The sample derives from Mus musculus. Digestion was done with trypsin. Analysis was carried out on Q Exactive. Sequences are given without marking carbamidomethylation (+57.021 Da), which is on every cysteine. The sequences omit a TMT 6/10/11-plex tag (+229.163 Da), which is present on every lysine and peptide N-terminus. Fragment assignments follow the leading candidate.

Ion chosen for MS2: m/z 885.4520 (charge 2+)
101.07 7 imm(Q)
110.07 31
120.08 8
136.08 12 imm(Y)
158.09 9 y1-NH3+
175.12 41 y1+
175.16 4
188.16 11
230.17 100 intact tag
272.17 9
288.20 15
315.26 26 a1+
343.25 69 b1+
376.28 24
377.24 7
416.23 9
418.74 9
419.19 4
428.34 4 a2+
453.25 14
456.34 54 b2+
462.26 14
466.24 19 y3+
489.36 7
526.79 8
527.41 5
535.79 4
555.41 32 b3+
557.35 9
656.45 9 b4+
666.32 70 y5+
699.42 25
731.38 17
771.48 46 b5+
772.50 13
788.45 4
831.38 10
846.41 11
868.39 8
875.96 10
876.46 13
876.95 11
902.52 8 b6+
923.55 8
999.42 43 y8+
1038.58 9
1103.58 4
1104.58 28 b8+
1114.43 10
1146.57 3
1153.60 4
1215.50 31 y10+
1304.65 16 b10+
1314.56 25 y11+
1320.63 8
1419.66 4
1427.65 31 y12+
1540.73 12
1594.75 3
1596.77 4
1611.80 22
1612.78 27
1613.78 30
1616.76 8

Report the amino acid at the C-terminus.
Arginine, i.e. R.

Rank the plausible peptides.
1) LLVTDMSDAEQYR (prob. 99%)